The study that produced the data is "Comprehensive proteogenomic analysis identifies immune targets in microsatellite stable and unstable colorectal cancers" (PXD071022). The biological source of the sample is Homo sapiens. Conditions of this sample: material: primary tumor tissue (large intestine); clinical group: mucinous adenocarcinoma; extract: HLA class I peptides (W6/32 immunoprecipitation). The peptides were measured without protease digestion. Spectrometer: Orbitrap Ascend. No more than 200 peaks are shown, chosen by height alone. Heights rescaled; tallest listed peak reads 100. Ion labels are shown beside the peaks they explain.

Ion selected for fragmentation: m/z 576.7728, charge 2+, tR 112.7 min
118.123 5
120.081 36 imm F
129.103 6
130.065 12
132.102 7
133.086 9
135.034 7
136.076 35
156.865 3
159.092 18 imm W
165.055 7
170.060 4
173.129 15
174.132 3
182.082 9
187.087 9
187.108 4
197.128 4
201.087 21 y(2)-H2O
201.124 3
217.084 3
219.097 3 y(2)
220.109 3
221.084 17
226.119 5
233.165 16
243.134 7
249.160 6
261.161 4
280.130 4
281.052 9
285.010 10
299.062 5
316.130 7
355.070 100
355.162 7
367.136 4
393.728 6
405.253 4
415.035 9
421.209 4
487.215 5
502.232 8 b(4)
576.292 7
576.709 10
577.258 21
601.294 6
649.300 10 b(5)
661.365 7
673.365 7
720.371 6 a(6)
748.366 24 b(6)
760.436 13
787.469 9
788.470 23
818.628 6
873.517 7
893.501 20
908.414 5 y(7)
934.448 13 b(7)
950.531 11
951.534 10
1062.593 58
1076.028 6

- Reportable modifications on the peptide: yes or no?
  Nope.

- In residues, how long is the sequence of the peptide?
  It contains 9 residues.

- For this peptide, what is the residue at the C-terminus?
  Alanine (A)

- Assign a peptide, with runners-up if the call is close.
  - FPQEFVWEA - 0.99

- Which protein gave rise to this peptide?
  DNA-directed RNA polymerase, mitochondrial (POLRMT, O00411), residues 1020 to 1028.

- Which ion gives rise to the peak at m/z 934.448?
  m/z 934.448: b(7), the first 7 residues (FPQEFVW), charge 1+.